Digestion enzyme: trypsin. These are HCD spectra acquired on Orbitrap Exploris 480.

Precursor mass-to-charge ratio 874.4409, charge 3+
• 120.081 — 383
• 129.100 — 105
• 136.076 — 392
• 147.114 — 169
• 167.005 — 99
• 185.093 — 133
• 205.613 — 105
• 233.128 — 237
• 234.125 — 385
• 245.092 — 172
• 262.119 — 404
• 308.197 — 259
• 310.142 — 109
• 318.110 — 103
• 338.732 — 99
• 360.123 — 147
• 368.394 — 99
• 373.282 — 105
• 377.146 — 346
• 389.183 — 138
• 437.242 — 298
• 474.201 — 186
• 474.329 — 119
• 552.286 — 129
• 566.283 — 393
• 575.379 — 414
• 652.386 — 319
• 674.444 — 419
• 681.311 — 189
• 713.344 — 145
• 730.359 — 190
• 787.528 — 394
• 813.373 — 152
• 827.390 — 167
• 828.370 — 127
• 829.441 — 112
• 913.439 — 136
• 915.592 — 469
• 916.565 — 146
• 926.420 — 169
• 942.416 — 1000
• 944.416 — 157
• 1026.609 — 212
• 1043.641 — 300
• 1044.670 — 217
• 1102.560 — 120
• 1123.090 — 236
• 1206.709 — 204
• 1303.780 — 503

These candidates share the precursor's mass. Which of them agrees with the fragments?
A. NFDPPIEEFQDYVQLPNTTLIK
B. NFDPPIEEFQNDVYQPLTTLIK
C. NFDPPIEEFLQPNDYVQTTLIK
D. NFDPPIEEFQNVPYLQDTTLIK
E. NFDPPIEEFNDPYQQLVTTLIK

Answer: E
Matched b and y ions stand at 10 for A, 10 for B, 10 for C, 10 for D and 16 for E.

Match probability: 0.99
Peaks accounted for: 147.114 = y1, 373.282 = y3, 474.329 = y4, 575.379 = y5, 674.444 = y6, 787.528 = y7, 915.592 = y8, 1043.641 = y9, 1206.709 = y10, 652.386 = y11²⁺, 1123.090 = y19²⁺, 262.119 = b2, 377.146 = b3, 474.201 = b4, 813.373 = b7, 942.416 = b8, 1026.609 = y9-NH3, 245.092 = b2-NH3, 360.123 = b3-NH3, 234.125 = a2, 308.197 = PPI internal, 310.142 = DPP internal, 389.183 = PYQ internal, 437.242 = PPIE internal, 566.283 = PPIEE internal, 120.081 = immonium F, 136.076 = immonium Y